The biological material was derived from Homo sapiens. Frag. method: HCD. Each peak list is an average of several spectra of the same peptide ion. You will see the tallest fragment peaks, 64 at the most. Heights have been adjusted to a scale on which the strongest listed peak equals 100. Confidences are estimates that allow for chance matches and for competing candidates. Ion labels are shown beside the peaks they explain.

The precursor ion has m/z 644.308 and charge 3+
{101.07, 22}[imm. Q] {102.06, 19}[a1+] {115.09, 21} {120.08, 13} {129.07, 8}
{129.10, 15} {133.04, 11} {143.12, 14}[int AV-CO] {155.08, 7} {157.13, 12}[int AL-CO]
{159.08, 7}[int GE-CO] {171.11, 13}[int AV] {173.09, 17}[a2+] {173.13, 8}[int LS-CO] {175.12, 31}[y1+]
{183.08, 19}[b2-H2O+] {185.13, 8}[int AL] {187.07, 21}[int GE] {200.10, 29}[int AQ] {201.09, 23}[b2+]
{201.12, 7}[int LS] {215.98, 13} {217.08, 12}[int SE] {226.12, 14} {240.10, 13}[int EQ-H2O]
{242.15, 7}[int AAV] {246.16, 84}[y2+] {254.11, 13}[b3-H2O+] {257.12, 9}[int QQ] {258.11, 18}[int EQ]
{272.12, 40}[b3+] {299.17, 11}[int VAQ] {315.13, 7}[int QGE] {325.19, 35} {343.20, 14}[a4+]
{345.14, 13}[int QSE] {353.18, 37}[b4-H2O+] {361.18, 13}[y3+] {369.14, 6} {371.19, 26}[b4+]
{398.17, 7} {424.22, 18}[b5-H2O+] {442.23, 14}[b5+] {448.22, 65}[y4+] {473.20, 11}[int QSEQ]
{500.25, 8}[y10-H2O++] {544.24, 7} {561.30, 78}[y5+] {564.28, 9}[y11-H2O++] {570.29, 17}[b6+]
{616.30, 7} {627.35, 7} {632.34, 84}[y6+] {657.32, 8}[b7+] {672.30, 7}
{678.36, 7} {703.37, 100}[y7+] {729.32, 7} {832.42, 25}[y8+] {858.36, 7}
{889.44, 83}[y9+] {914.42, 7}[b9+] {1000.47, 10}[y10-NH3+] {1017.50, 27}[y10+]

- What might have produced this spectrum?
  EAAVAQSEQQGEAALSDAR, 0.99

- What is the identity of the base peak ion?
  Peak m/z 703.37 -> y7+: the last 7 residues (AALSDAR), charge 1+.

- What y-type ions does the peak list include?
  y1, y2, y3, y4, y5, y6, y7, y8, y9 and y10.

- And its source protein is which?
  Keratin, type II cuticular Hb3 (KRT83, P78385), residues 352 to 370; it is shared, with other genes numbering 3.